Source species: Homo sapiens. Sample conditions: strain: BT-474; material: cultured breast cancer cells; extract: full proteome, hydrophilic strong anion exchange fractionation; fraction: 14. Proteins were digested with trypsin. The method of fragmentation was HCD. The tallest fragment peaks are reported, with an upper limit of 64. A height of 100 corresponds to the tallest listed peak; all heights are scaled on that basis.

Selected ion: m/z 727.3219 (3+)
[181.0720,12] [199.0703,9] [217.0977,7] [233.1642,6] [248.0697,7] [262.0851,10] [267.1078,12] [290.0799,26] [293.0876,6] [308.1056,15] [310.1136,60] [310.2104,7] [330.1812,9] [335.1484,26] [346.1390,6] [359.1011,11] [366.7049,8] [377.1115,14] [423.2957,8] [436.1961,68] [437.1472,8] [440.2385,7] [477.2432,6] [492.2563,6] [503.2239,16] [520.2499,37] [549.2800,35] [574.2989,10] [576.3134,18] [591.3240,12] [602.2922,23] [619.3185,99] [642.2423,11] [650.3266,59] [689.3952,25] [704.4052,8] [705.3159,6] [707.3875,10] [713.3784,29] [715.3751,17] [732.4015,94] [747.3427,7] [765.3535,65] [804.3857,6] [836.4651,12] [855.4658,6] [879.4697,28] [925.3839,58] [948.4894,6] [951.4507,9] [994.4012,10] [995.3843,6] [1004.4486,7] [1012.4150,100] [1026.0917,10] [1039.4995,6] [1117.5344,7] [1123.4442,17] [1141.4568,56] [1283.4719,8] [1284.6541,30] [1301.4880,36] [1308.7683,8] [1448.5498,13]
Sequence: [Carbamyl]-HEPLVLFC[Carbamidomethyl]ESC[Carbamidomethyl]DTLTC[Carbamidomethyl]R, 99%
Molecular formula: C90H142N26O31S3
Explained intensity: 77%
From protein: Transcription intermediary factor 1-beta (TRIM28, Q13263)
Protein's organism: Homo sapiens
Observed mass: 2178.944 Da
Residues the ladder does not order: P3-L4, C16-R17
Peak annotations:
ion	m/z
y8	1012.4150
b5	619.3185
b6	732.4015
y3	436.1961
y6	765.3535
b2	310.1136
y5	650.3266
y7	925.3839
y9	1141.4568
b4	520.2499
y10	1301.4880
y4	549.2800
b7	879.4697
y2	335.1484
internal C[Carbamidomethyl]E	290.0799
y9-H2O	1123.4442
internal FC[Carbamidomethyl]	308.1056
internal C[Carbamidomethyl]ES	377.1115
y11	1448.5498
b1	181.0720
a5	591.3240
internal C[Carbamidomethyl]ES-H2O	359.1011
y10-H2O(2+)	642.2423
internal TC[Carbamidomethyl]	262.0851
y8-H2O	994.4012
internal FC[Carbamidomethyl]E	437.1472
b6(2+)	366.7049
y10-H2O	1283.4719
internal PLVL	423.2957
a6	704.4052
b7(2+)	440.2385
internal SC[Carbamidomethyl]	248.0697
y6-H2O	747.3427
internal PLV	310.2104
b8	1039.4995
y8-NH3	995.3843
a4	492.2563